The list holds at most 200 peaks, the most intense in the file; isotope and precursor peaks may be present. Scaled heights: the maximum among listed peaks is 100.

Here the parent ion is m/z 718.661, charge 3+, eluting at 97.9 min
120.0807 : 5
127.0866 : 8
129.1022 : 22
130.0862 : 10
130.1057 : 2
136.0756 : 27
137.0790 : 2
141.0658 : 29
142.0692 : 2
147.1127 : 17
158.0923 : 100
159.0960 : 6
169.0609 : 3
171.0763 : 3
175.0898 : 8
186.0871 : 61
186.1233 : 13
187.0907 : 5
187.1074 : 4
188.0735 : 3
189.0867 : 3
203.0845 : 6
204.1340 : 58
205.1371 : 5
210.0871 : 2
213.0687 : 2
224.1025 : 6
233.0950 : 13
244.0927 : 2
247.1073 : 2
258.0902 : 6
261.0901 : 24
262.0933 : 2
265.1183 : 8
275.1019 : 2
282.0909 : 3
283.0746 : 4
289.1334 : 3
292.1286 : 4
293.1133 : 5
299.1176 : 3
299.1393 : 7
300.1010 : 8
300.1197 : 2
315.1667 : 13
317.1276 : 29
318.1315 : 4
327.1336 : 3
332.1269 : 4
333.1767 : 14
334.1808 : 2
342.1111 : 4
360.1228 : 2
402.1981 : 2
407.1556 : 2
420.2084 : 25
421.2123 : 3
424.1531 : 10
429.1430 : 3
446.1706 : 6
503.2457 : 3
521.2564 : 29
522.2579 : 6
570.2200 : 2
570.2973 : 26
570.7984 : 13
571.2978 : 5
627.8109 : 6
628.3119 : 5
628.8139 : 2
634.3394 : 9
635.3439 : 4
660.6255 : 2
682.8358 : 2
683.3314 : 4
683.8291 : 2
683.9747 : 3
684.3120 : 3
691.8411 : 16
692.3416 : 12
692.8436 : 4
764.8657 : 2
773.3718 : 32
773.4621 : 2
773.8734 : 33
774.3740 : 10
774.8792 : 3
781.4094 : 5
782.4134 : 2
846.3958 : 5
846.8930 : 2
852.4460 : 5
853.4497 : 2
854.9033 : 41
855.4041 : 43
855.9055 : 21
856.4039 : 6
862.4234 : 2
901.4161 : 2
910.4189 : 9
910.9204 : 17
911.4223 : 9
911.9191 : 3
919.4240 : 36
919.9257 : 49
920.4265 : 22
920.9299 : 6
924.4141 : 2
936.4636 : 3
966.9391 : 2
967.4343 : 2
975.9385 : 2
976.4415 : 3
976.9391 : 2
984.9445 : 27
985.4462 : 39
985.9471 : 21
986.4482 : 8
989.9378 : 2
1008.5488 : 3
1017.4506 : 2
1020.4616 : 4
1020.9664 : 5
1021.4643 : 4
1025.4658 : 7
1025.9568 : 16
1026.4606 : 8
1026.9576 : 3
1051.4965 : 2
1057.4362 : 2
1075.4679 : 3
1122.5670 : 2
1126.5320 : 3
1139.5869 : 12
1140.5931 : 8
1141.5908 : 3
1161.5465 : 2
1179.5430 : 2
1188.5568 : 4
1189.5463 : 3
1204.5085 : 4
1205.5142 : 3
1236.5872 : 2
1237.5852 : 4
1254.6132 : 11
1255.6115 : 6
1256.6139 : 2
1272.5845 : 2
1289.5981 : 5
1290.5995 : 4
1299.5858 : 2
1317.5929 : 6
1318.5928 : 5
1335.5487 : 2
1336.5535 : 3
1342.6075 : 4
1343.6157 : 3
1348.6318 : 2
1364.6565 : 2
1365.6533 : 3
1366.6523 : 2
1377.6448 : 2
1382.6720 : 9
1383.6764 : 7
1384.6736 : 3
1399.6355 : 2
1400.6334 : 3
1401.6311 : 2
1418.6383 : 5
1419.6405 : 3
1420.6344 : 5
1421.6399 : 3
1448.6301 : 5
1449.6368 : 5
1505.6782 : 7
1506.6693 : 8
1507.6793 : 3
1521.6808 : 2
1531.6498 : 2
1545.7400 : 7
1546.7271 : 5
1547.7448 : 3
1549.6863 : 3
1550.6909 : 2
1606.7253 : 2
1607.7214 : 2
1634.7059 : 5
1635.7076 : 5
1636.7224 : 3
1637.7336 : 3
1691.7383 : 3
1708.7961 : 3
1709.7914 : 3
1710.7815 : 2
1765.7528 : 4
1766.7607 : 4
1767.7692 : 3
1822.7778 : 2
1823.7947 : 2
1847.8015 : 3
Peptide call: NAMEYYQDMRAFITSEGK (confidence 99%)
Modifications: none
Formula: C93H140N24O31S2
Calculated mass: 2152.9558 Da
Bond coverage: 17 of 17
Stretches of unproven order: none
Annotated peaks:
y1: 147.1127
y2: 204.1340
y3: 333.1767
y4: 420.2084
y5: 521.2564
y6: 634.3394
y7: 781.4094
y8: 852.4460
y9: 1008.5488
y10: 1139.5869
y10++: 570.2973
y11: 1254.6132
y11++: 627.8109
y12: 1382.6720
y12++: 691.8411
y13: 1545.7400
y13++: 773.3718
y14: 1708.7961
y14++: 854.9033
y15++: 919.4240
y16++: 984.9445
y17++: 1020.4616
b2: 186.0871
b3: 317.1276
b4: 446.1706
y1-H2O: 129.1022
y1-NH3: 130.0862
y2-H2O: 186.1233
y2-NH3: 187.1074
y3-H2O: 315.1667
y4-H2O: 402.1981
y5-H2O: 503.2457
y10-NH3: 1122.5670
y11-NH3: 1237.5852
y12-H2O: 1364.6565
y12-NH3: 1365.6533
y12-H2O++: 682.8358
y12-NH3++: 683.3314
y13-NH3++: 764.8657
y14-NH3++: 846.3958
y15-H2O++: 910.4189
b2-NH3: 169.0609
b3-H2O: 299.1176
b3-NH3: 300.1010
b4-NH3: 429.1430
a2: 158.0923
a3: 289.1334
int(TS-H2O): 171.0763
int(AM-CO): 175.0898
int(TS): 189.0867
int(AM): 203.0845
int(ME-CO): 233.0950
int(QD): 244.0927
int(ME): 261.0901
int(EY-CO): 265.1183
int(EY-H2O): 275.1019
int(YQ): 292.1286
int(EY): 293.1133
int(YY-CO): 299.1393
int(TSE-H2O): 300.1197
int(TSE): 318.1315
int(YY): 327.1336
int(AME): 332.1269
int(YQD): 407.1556
int(MEY): 424.1531
int(YYQD): 570.2200
imm. F: 120.0807
imm. Y: 136.0756
y1-H2O isotope: 130.1057
imm. Y isotope: 137.0790
a2 isotope: 159.0960
b2 isotope: 187.0907
y2 isotope: 205.1371
int(ME) isotope: 262.0933
y3 isotope: 334.1808
y4 isotope: 421.2123
y5 isotope: 522.2579
y10++ isotope: 570.7984
y10++ 2nd isotope: 571.2978
y11++ isotope: 628.3119
y11++ 2nd isotope: 628.8139
y6 isotope: 635.3439
y12-NH3++ isotope: 683.8291
y12++ isotope: 692.3416
y12++ 2nd isotope: 692.8436
y13++ isotope: 773.8734
y13++ 2nd isotope: 774.3740
y13++ 3rd isotope: 774.8792
y7 isotope: 782.4134
y14-NH3++ isotope: 846.8930
y8 isotope: 853.4497
y14++ isotope: 855.4041
y14++ 2nd isotope: 855.9055
y14++ 3rd isotope: 856.4039
y15-H2O++ isotope: 910.9204
y15-H2O++ 2nd isotope: 911.4223
y15-H2O++ 3rd isotope: 911.9191
y15++ isotope: 919.9257
y15++ 2nd isotope: 920.4265
y15++ 3rd isotope: 920.9299
y16++ isotope: 985.4462
y16++ 2nd isotope: 985.9471
y16++ 3rd isotope: 986.4482
y17++ isotope: 1020.9664
y17++ 2nd isotope: 1021.4643
y10 isotope: 1140.5931
y10 2nd isotope: 1141.5908
y11 isotope: 1255.6115
y11 2nd isotope: 1256.6139
y12-NH3 isotope: 1366.6523
y12 isotope: 1383.6764
y12 2nd isotope: 1384.6736
y14 isotope: 1709.7914
y14 2nd isotope: 1710.7815

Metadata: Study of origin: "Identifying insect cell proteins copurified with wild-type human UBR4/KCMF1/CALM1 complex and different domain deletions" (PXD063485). Taxon: Trichoplusia ni. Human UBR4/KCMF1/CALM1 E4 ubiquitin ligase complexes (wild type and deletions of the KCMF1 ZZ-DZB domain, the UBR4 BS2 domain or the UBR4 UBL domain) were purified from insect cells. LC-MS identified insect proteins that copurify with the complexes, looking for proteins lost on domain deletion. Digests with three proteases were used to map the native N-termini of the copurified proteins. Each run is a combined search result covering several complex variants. Sample conditions: strain: High Five cells; material: purified recombinant human UBR4/KCMF1/CALM1 complex with copurified insect proteins; extract: HisTrap affinity and size-exclusion purification. Proteins were digested with trypsin. Mass spectrometer: Orbitrap Exploris 480. Fragmentation method: HCD.